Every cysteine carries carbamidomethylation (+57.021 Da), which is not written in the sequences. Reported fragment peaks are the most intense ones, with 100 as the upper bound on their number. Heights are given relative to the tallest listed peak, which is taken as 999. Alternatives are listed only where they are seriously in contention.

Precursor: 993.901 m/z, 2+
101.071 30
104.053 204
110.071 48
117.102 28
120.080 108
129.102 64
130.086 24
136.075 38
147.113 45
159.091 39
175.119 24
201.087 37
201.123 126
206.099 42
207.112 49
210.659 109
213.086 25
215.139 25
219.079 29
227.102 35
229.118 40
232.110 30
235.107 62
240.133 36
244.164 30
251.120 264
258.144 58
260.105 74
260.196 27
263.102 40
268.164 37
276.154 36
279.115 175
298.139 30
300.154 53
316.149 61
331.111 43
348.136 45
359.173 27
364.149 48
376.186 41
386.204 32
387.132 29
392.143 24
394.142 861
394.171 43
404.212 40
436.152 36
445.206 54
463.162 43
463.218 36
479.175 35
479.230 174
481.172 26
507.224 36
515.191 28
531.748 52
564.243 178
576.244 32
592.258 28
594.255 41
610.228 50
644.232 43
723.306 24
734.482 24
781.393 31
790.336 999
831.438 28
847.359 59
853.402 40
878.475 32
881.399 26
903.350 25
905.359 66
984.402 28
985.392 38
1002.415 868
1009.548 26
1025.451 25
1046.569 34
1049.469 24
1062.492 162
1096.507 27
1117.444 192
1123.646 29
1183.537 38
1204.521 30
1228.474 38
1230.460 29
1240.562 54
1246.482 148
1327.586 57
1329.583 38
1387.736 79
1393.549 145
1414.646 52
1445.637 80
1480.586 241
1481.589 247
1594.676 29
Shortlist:
  MFDISFEDPDPECQEK [0.90]
Modified residues: only the fixed ones | Molecular formula: C85H123N19O32S2 | Explained intensity: 73% | Bond coverage: 13 of 15 | Measured neutral mass: 1985.787 Da
Labelled peaks:
790.34 y6
1002.42 y8
394.14 b3
251.12 a2
1481.59 y12 M+1
1480.59 y12
104.05 immonium M
1117.44 y9
564.24 y4
279.12 b2
479.23 a4
1246.48 y10
1393.55 y11
201.12 internal IS
120.08 immonium F
905.36 y7
129.10 y1-H2O
235.11 internal SF
316.15 internal DIS
258.14 y2-H2O
207.11 internal SF-CO
364.15 internal SFE
147.11 y1
644.23 internal PECQE
594.26 b5
376.19 internal FDI
404.21 y3
229.12 internal DI
263.10 internal FD
985.39 b8
1228.47 y10-H2O
463.22 internal FDIS
276.15 y2
507.22 b4
479.18 internal SFED
227.10 internal PE
386.20 y3-H2O
576.24 b5-H2O
101.07 immonium Q
298.14 internal DIS-H2O
387.13 internal PEC
515.19 internal PECQ
984.40 y8-H2O
213.09 internal DP
130.09 y1-NH3
392.14 internal FED

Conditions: The material is from Actinia fragacea. Recorded for this sample: material: nematocysts; extract: SDT buffer protein extract, trypsin digest. The proteins had been digested by trypsin. MS used: Q Exactive HF.